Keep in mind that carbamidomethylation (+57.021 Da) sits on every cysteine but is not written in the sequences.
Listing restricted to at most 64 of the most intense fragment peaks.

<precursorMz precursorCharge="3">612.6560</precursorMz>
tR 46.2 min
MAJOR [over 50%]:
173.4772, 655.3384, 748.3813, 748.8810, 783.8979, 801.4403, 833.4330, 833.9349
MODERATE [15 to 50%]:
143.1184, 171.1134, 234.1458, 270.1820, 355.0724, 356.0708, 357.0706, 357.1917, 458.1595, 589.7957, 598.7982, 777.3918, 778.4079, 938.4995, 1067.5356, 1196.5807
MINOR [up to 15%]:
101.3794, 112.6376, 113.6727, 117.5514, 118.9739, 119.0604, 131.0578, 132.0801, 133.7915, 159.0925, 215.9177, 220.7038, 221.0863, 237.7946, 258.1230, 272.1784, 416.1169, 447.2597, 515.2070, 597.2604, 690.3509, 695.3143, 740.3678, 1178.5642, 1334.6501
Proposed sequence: AVVAWIEEHPEELVSK [99%]
PTMs: none
Formula: C84H130N20O26
Calculated mass: 1834.9465 Da
Precursor error: -0.2 ppm
Intensity explained: 67%
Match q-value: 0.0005
Species: Schizosaccharomyces japonicus
Annotation: 234.15 = y2, 801.44 = y7, 938.50 = y8, 1067.54 = y9, 1196.58 = y10, 598.80 = y10²⁺, 655.34 = y11²⁺, 748.38 = y12²⁺, 783.90 = y13²⁺, 833.43 = y14²⁺, 171.11 = b2, 270.18 = b3, 1178.56 = y10-H2O, 589.80 = y10-H2O²⁺, 143.12 = a2, 258.12 = internal AW, 357.19 = internal VAW, 159.09 = immonium W, 748.88 = y12²⁺ M+1, 833.93 = y14²⁺ M+1

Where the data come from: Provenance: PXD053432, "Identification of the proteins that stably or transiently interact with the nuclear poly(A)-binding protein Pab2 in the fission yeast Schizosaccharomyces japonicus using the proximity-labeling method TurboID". Sample: Schizosaccharomyces japonicus. The study asks which proteins stably or transiently associate with the nuclear poly(A)-binding protein Pab2 in fission yeast Schizosaccharomyces japonicus, as part of work on Pab2's role in centromeric heterochromatin. Biotinylated proteins from a strain expressing Pab2-TurboID were compared with those from the untagged parental strain. The sample: material: vegetative cells; genotype: parental strain (untagged); treatment: no bait (parental control); extract: streptavidin enrichment of biotinylated proteins. Proteolysis was carried out with trypsin. Note that the data were acquired on Orbitrap Fusion with HCD fragmentation.